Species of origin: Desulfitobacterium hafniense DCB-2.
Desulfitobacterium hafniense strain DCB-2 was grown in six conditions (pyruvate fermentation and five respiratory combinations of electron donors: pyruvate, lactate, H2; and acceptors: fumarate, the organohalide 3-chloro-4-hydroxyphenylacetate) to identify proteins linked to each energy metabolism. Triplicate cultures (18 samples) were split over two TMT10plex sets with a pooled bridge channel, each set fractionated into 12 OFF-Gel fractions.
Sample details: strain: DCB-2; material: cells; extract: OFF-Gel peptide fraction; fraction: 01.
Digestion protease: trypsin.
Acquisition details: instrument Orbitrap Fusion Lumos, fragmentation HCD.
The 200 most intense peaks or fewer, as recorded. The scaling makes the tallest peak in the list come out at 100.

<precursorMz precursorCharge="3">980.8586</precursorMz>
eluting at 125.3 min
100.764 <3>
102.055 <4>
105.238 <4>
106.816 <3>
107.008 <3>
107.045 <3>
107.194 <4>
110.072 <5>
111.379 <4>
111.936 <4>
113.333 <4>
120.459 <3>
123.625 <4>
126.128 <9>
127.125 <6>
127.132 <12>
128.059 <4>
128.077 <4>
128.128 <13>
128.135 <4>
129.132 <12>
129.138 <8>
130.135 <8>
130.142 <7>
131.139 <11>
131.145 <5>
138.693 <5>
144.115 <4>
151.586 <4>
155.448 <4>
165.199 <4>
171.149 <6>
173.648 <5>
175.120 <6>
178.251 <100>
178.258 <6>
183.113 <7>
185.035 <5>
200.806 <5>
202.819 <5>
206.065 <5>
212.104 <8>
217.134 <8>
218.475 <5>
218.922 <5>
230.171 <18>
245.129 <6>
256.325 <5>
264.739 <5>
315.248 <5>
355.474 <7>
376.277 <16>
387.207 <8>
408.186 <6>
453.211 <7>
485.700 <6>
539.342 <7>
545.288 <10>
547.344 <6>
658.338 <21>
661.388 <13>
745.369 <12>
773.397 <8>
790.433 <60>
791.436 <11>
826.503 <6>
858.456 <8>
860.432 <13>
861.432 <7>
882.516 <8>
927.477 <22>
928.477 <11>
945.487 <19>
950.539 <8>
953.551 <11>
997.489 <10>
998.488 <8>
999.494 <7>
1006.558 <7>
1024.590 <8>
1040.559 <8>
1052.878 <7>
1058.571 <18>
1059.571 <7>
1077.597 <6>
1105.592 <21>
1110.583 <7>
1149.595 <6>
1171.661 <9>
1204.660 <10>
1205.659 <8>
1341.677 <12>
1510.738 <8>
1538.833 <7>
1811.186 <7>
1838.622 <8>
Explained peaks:
175.12 y1 +R
545.29 y4 +PC(+57.02)L
773.40 y6 +EV
387.21 y6(2+)
860.43 y7 +S
997.49 y8 +H
1110.58 y9 +I
1510.74 y13
547.34 b3 +(+229.16)-FIG
661.39 b4 +N
790.43 b5 +E
1105.59 b8 +PFA
1204.66 b9 +V
1077.60 a8
453.21 int HSEV
102.06 Imm-E
110.07 Imm-H
230.17 intact tag
126.13 reporter
127.13 reporter
127.13 reporter
128.13 reporter
128.14 reporter
129.13 reporter
129.14 reporter
130.14 reporter
130.14 reporter
131.14 reporter
131.15 reporter
791.44 b5 M+1
861.43 y7 M+1
998.49 y8 M+1
999.49 y8 M+2
1205.66 b9 M+1
Best hit: (+229.16)-FIGNEPFAVLLGDDIIHSEVPC(+57.02)LR
Confidence: firm
Runners-up: none
Modified residues: a TMT 6/10/11-plex tag on the N-terminus and carbamidomethylation on C22 | Chemical formula: C131[13C]4H211N32[15N]O38S | Theoretical neutral mass: 2939.5418 Da | Mass error: +4.1 ppm | Matched intensity: 40% | Backbone bonds with an ion: 12 of 23 | Protein: UTP--glucose-1-phosphate uridylyltransferase (Dhaf_4514, B8FWL7) | Protein positions: 122-145 | Species: Desulfitobacterium hafniense | Order taken from the database: F1-G3, P6-A8, G12-I15, E19-V20, P21-L23